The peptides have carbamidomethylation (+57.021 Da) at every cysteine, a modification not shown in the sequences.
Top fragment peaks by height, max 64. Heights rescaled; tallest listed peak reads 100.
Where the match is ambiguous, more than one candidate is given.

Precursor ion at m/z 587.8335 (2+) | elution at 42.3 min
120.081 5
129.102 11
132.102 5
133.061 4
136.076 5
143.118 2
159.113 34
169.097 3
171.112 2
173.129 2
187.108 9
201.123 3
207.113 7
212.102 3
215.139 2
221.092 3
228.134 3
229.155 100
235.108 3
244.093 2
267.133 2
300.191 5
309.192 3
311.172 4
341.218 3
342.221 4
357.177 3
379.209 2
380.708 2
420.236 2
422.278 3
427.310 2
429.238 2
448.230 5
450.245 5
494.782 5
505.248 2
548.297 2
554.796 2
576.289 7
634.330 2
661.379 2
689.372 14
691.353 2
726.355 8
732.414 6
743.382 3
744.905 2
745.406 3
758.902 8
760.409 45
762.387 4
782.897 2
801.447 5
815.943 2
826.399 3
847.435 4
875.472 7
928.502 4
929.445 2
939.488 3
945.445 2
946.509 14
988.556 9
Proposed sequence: SVPNVHGALAPL
Confidence: secure
Could also be: none
Molecular formula: C53H87N15O15; Calculated mass: 1173.6506 Da; Matched intensity: 53%; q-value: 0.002; Source protein: Polypyrimidine tract-binding protein 1 (PTBP1, P26599); Organism: Homo sapiens; Observed mass: 1173.652 Da; Order taken from the database: S1-V2, P3-H6
Ions assigned:
120.081 5 unassigned
129.102 11 unassigned
132.102 5 y1
133.061 4 unassigned
136.076 5 unassigned
143.118 2 unassigned
159.113 34 a2
169.097 3 b2-H2O
171.112 2 unassigned
173.129 2 unassigned
187.108 9 b2
201.123 3 unassigned
207.113 7 unassigned
212.102 3 internal PN
215.139 2 unassigned
221.092 3 unassigned
228.134 3 unassigned
229.155 100 y2
235.108 3 unassigned
244.093 2 unassigned
267.133 2 unassigned
300.191 5 y3
309.192 3 unassigned
311.172 4 internal VPN
341.218 3 unassigned
342.221 4 unassigned
357.177 3 unassigned
379.209 2 internal HGAL
380.708 2 unassigned
420.236 2 unassigned
422.278 3 unassigned
427.310 2 unassigned
429.238 2 b9-H2O 2+
448.230 5 internal PNVH
450.245 5 unassigned
494.782 5 y10 2+
505.248 2 internal PNVHG
548.297 2 unassigned
554.796 2 unassigned
576.289 7 internal PNVHGA
634.330 2 b6
661.379 2 unassigned
689.372 14 unassigned
691.353 2 b7
726.355 8 unassigned
732.414 6 unassigned
743.382 3 unassigned
744.905 2 unassigned
745.406 3 unassigned
758.902 8 unassigned
760.409 45 unassigned
762.387 4 b8
782.897 2 unassigned
801.447 5 unassigned
815.943 2 unassigned
826.399 3 unassigned
847.435 4 unassigned
875.472 7 b9
928.502 4 b10-H2O
929.445 2 unassigned
939.488 3 unassigned
945.445 2 unassigned
946.509 14 b10
988.556 9 y10

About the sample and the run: This sample is of Homo sapiens origin. Sample details: strain: HEK 293T; extract: chymotrypsin digest. Digested with chymotrypsin. Run on Q Exactive, fragmented with HCD.